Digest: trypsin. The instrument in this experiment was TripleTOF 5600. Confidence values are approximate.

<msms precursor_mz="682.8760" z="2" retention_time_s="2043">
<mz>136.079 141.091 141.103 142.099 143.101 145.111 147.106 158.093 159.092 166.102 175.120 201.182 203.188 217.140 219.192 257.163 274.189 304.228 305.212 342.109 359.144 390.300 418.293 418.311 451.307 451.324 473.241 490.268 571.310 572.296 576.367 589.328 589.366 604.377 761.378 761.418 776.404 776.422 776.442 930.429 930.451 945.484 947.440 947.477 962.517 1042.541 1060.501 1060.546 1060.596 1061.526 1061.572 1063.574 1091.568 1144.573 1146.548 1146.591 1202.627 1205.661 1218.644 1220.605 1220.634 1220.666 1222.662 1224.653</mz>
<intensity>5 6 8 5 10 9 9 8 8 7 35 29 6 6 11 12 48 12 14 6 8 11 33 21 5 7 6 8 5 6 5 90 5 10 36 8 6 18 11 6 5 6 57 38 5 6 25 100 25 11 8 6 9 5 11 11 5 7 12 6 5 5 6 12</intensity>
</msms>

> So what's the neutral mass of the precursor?
Result 1363.737 Da; calc: (m/z − 1.00728) × 2.

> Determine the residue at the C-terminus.
Arginine, written R.

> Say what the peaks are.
{"y1": 175.120, "y2": 274.189, "y4": 490.268, "y5": 589.328, "y7": 761.378, "y8": 947.477, "b1": 418.293, "b2": 604.377, "b4": 776.422, "b6": 962.517, "b7": 1091.568, "y1-NH3": 158.093, "y2-NH3": 257.163, "y4-NH3": 473.241, "y5-H2O": 571.310, "y5-NH3": 572.296, "y8-NH3": 930.429, "a1": 390.300, "a7": 1063.574, "imm(W)": 159.092, "cleaved tag": 305.212}

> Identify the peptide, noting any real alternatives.
1. [iTRAQ8plex]-LWGDVSEVR (confidence 99%)

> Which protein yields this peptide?
SH3 and multiple ankyrin repeat domains 2 (SHANK2, A0ABI7W471), residues 1604 to 1612.

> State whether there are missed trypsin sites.
No site was missed.

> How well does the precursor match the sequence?
We calculate m/z 682.8774, so the error is -2.1 ppm.

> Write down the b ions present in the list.
b1, b2, b4, b6 and b7.